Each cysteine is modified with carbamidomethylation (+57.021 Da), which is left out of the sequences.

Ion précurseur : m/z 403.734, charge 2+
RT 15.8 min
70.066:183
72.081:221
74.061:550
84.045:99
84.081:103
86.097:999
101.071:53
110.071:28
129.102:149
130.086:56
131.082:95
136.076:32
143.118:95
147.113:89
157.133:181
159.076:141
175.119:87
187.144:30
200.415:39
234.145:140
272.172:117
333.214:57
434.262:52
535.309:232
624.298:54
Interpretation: TGITTVSK
Certainty: 99%
Mods: none | Elemental formula: C34H63N9O13 | Monoisotopic mass: 805.4545 Da | Matched intensity: 74% | Protein: Myeloperoxidase (MPO, P05164) | Residues whose order the peaks leave open: T1-G2
Identified fragments: 72.08 -> immonium V, 74.06 -> a1, 84.08 -> immonium K-NH3, 86.10 -> immonium L/I, 129.10 -> y1-H2O, 130.09 -> y1-NH3, 131.08 -> a2, 147.11 -> y1, 159.08 -> b2, 234.15 -> y2, 333.21 -> y3, 434.26 -> y4, 535.31 -> y5

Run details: The sample was prepared from Homo sapiens. The sample: material: neutrophil extracellular trap proteins (nuclease-released); treatment: A23187 (calcium ionophore); dose: 3.8 µM; time: 4 h stimulation; medium: RPMI 1640 with 2% human AB serum. For digestion, trypsin was used. Run on Q Exactive.